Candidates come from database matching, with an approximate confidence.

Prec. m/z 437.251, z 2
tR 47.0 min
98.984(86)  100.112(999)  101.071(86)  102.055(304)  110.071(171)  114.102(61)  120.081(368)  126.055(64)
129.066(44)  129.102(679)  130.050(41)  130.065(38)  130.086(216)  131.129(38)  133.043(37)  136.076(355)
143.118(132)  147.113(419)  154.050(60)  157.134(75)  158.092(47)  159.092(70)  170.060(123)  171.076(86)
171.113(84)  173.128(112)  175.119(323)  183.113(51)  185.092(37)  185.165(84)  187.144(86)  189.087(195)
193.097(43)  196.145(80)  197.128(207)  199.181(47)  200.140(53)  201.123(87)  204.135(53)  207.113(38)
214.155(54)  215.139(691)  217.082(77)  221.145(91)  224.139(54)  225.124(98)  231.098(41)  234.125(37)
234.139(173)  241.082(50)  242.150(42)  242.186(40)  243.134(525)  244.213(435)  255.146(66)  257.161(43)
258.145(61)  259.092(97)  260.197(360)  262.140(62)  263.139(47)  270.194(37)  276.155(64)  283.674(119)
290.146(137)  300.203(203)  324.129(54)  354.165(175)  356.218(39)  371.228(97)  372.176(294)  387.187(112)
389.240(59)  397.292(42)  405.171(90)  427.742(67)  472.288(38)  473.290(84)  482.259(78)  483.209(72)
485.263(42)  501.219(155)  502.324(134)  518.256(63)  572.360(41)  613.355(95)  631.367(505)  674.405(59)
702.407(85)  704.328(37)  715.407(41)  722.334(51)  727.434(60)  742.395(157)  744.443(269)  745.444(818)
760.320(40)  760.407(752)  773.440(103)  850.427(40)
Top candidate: IEELEIK - 0.90
Monoisotopic mass: 872.4855 Da
Intensity explained: 40%
Measured neutral mass: 872.487 Da
Peak annotations:
- y6, 760.407
- a2, 215.139
- y1-H2O, 129.102
- b2, 243.134
- y5, 631.367
- y1, 147.113
- y2, 260.197
- imm E, 102.055
- b3, 372.176
- y1-NH3, 130.086
- b3-H2O, 354.165
- y6-H2O, 742.395
- int(EELE), 501.219
- y4, 502.324
- b2-H2O, 225.124
- y3-H2O, 371.228
- y5-H2O, 613.355
- y3, 389.240
- b4, 485.263
- y2-H2O, 242.186
- int(LEI), 356.218

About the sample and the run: The analysed material came from Entamoeba histolytica HM-1:IMSS. Sample conditions: strain: HM-1:IMSS; material: trophozoites; genotype: HA-EhRacM overexpression; treatment: DSP crosslinking; medium: BIS medium; extract: anti-HA co-immunoprecipitation eluate. Proteolytic enzyme: trypsin. Data were collected on Orbitrap Fusion Lumos.